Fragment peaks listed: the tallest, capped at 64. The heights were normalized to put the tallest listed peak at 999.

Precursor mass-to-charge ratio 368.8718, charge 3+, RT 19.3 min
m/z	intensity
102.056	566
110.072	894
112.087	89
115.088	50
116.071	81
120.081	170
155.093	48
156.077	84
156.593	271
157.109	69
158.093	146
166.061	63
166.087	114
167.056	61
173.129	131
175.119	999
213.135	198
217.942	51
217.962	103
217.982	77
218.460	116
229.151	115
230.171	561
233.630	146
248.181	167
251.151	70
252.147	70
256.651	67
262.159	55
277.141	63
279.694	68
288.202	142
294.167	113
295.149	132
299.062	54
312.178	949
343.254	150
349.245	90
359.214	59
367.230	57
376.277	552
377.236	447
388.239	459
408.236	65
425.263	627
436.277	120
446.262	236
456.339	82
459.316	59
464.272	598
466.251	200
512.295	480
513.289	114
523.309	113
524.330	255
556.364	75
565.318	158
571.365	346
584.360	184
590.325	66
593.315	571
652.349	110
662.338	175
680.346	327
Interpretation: (+229.16)-FSESLHR
ID confidence: very high, 98%
Bond coverage: 6 of 6; Protein match: Exocyst complex component 6 (Exoc6, O54923); Position in protein: 502-508; Precursor neutral mass: 1103.594 Da; Stretches of unproven order: none
Fragment annotation: 102.056 E immonium, 110.072 H immonium, 112.087 R-17 immonium, 120.081 F immonium, 156.593 y2(2+), 157.109 y1-18, 158.093 y1-17, 175.119 y1, 213.135 y3(2+), 230.171 tag ion, 251.151 internal-LH, 256.651 y4(2+), 294.167 y2-18, 295.149 y2-17, 312.178 y2, 349.245 a1, 377.236 b1, 408.236 y3-17, 425.263 y3, 436.277 a2, 446.262 b2-18, 464.272 b2, 512.295 y4, 565.318 a3, 593.315 b3, 652.349 a4, 662.338 b4-18, 680.346 b4

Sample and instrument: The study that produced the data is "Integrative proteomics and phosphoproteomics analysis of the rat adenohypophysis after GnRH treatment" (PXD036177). Species: Rattus norvegicus. Protease: trypsin. The instrument in this experiment was Q Exactive HF; ions were fragmented by HCD.